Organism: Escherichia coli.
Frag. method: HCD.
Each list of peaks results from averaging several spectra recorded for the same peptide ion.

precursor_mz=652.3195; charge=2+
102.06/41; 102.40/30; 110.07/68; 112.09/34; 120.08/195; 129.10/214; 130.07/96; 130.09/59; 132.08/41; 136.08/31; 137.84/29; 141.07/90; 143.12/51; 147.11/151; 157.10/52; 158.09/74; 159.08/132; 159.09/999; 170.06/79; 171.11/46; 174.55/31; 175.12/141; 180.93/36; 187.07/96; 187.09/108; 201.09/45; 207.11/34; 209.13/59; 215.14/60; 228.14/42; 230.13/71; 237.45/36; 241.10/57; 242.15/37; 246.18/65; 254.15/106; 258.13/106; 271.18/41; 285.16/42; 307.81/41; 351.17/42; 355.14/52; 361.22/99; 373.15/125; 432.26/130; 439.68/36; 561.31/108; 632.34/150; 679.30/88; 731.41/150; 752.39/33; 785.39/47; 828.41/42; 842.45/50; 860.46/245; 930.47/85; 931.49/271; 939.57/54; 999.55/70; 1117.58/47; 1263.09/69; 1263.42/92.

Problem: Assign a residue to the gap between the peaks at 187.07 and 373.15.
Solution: The gap is 186.08, which matches tryptophan (W), residue mass 186.08.

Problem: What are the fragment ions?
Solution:
* 102.06 = imm(E)
* 129.10 = y1-18
* 130.09 = y1-17
* 143.12 = int. VA-28
* 147.11 = y1
* 159.08 = a2
* 159.09 = imm(W)
* 171.11 = int. VA
* 187.07 = b2
* 201.09 = int. AE
* 230.13 = int. WA-28
* 246.18 = y2
* 258.13 = int. WA
* 355.14 = b3-18
* 373.15 = b3
* 432.26 = y3
* 561.31 = y4
* 632.34 = y5
* 731.41 = y6
* 842.45 = y7-18
* 860.46 = y7
* 931.49 = y8
* 1117.58 = y9

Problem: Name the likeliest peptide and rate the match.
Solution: {"GEWAEVAEWVK": "very high, 99%"}

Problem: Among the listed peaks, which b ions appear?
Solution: b2 and b3.

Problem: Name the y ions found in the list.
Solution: y1, y2, y3, y4, y5, y6, y7, y8 and y9.